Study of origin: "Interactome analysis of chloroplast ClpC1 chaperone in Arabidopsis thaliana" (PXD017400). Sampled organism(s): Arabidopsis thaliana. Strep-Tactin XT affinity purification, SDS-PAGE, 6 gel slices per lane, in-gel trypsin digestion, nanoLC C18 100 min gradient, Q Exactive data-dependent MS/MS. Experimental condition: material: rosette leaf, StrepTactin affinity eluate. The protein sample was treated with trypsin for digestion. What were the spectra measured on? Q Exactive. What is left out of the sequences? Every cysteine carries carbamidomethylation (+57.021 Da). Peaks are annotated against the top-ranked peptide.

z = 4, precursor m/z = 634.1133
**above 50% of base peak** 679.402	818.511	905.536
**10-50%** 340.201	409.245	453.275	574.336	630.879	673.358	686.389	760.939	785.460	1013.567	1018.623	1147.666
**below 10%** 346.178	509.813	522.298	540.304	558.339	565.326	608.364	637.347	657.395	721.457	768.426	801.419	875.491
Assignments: internal PTF (346.178), y8^2 (453.275), y9^2 (509.813), b5-NH3 (522.298), internal PIEIS (540.304), y10-H2O^2 (565.326), y10^2 (574.336), y5 (608.364), y11^2 (630.879), internal PTFVLD (673.358), y12^2 (679.402), b6 (686.389), y6 (721.457), y13^2 (760.939), b7-NH3 (768.426), b7 (785.460), y7 (818.511), y8 (905.536), b9 (1013.567), y9 (1018.623), y10 (1147.666)
What it could be:
#1 LVQPTFVLDYPIEISPLAKPHR (0.99)
Modifications: none
Calculated mass: 2532.4104 Da
Explained intensity: 87%
Bond coverage: 11 of 21
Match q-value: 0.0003
Measured neutral mass: 2532.424 Da
Residues whose order the peaks leave open: L1-F6, L8-D9, A18-R22